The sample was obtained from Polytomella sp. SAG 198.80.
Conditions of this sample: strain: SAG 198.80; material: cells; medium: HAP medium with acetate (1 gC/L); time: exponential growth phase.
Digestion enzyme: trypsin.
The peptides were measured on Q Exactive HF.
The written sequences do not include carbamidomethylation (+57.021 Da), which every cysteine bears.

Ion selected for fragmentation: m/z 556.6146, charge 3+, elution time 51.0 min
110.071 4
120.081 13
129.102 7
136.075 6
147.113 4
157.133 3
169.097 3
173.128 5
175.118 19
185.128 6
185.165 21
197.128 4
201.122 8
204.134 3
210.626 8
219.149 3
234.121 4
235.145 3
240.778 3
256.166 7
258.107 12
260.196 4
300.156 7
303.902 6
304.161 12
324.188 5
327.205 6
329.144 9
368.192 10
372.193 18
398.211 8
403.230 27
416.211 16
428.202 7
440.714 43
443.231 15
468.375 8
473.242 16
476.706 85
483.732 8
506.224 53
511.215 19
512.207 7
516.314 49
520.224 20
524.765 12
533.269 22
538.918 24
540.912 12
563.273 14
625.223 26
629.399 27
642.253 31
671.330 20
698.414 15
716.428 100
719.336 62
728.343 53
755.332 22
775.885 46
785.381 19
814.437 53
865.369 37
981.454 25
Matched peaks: y1 +R at 175.118 | y2 +E at 304.161 | y3 +V at 403.230 | y4 +L at 516.314 | y5 +L at 629.399 | y6 +S at 716.428 | y8^2 +PD[Cation:K] at 483.732 | y9^2 +V at 533.269 | y11^2 +FE at 671.330 | y12^2 +N at 728.343 | b3 +VLN at 327.205 | y6-H2O at 698.414 | y9-NH3^2 at 524.765 | y12-H2O^2 at 719.336 | y13-H2O^2 at 775.885 | a2 at 185.165 | SL-CO internal at 173.128 | VP internal at 197.128 | SL internal at 201.122 | FEVP internal at 473.242 | imm. F at 120.081
Call: VLNFEVPDSLLVER + a potassium ion in place of a proton (+37.956 Da) (site open)
Confidence in the match: 0.90
Source protein: adenylate kinase (PPAR00522_LOCUS13274, A0A7S0V1Q0)
Observed mass: 1666.822 Da